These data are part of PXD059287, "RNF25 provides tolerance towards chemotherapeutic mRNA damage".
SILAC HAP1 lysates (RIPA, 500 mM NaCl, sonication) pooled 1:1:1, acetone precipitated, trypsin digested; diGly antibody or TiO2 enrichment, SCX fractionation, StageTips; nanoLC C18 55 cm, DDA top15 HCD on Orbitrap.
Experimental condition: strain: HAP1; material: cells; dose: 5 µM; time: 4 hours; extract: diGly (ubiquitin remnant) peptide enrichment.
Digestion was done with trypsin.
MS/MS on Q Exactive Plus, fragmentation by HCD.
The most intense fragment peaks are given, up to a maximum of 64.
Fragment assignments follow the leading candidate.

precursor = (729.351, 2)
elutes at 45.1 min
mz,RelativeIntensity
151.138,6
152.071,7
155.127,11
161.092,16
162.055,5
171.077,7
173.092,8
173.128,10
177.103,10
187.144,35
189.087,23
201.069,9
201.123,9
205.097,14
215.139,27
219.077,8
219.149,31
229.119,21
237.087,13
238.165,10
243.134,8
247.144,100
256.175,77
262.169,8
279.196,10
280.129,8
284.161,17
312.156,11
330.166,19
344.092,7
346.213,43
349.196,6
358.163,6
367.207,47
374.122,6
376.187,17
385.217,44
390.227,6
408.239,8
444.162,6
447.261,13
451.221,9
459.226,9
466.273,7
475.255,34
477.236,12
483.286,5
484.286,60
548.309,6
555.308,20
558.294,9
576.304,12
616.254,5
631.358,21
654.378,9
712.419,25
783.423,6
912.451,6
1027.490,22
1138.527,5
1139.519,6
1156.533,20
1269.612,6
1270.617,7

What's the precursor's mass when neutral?
1456.687 Da, the result of (m/z minus 1.00728) times 2.

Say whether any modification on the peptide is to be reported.
Affirmative: a SILAC label on K12.

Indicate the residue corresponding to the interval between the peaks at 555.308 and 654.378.
Delta = 99.070; match: valine (V) (residue mass 99.068).

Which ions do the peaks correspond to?
151.14: y1; 279.20: y2; 408.24: y3; 555.31: y4; 654.38: y5; 783.42: y6; 912.45: y7; 1027.49: y8; 1156.53: y9; 1269.61: y10; 189.09: b2; 262.17: y2-17; 390.23: y3-18; 1138.53: y9-18; 1139.52: y9-17; 171.08: b2-18; 284.16: b3-18; 161.09: a2; 1270.62: y10 isotope

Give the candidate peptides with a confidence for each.
TSLEDEEVFEQK(+4.03) (prob. 99%)

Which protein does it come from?
Mitochondrial tRNA-specific 2-thiouridylase 1 (TRMU, O75648), residues 131 to 142.